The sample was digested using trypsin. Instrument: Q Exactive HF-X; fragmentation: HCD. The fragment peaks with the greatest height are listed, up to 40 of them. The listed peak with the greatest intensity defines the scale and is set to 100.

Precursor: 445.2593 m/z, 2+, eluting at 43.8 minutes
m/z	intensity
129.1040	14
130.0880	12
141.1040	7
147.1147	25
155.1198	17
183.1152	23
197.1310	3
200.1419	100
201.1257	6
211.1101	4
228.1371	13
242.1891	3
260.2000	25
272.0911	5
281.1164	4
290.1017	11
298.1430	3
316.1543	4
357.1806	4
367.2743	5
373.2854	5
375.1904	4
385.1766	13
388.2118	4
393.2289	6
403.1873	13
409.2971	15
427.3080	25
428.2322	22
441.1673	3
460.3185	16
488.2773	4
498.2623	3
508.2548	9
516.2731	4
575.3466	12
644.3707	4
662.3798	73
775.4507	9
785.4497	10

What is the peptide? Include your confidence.
NLSDSLLK
Certainty: near certain, 99%

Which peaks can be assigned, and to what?
147.1147 = y1 +K; 260.2000 = y2 +L; 373.2854 = y3 +L; 460.3185 = y4 +S; 575.3466 = y5 +D; 662.3798 = y6 +S; 228.1371 = b2 +NL; 129.1040 = y1-H2O; 130.0880 = y1-NH3; 242.1891 = y2-H2O; 644.3707 = y6-H2O; 211.1101 = b2-NH3; 298.1430 = b3-NH3; 200.1419 = a2; 183.1152 = internal-LS-H2O; 201.1257 = internal-LS; 272.0911 = internal-SDS-H2O; 290.1017 = internal-SDS; 316.1543 = internal-LSD; 403.1873 = internal-LSDS

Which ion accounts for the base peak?
You are looking at a2 at m/z 200.1419, which corresponds to the first 2 residues (NL), charge 1+, minus CO.